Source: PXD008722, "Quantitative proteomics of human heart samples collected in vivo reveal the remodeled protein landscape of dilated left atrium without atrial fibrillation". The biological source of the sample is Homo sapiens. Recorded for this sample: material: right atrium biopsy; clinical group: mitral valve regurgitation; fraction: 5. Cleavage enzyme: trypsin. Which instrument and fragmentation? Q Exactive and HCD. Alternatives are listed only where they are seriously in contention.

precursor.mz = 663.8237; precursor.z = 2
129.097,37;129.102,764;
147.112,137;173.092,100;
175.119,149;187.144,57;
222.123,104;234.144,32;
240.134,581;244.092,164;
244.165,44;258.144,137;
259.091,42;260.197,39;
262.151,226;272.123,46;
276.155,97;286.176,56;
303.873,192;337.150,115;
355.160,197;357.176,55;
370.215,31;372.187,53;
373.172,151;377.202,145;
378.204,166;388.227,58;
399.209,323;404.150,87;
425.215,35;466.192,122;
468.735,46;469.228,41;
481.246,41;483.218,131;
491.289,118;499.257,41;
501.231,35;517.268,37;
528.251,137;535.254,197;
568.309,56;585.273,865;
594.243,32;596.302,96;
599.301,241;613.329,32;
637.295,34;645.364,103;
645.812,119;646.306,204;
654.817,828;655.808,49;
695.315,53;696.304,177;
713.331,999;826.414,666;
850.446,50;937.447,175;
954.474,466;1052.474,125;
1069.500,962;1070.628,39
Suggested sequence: EKDQLQGEHSR
P(correct): 0.99
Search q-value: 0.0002
Protein: Beta-taxilin (TXLNB, Q8N3L3)
Protein's organism: Homo sapiens
Measured neutral mass: 1325.633 Da
Order not fixed by the main ion series: none
Annotated peaks:
| m/z | ion |
|---|---|
| 175.119 | y1 |
| 240.134 | b2-H2O |
| 244.092 | int. DQ |
| 258.144 | b2 |
| 262.151 | y2 |
| 355.160 | b3-H2O |
| 357.176 | int. DQL |
| 372.187 | int. KDQ |
| 373.172 | b3 |
| 399.209 | y3 |
| 468.735 | y8-H2O 2+ |
| 469.228 | y8-NH3 2+ |
| 483.218 | b4-H2O |
| 501.231 | b4 |
| 528.251 | y4 |
| 535.254 | y9 2+ |
| 585.273 | y5 |
| 596.302 | b5-H2O |
| 599.301 | y10 2+ |
| 654.817 | p-H2O 2+ |
| 695.315 | y6-H2O |
| 696.304 | y6-NH3 |
| 713.331 | y6 |
| 826.414 | y7 |
| 937.447 | y8-NH3 |
| 954.474 | y8 |
| 1052.474 | y9-NH3 |
| 1069.500 | y9 |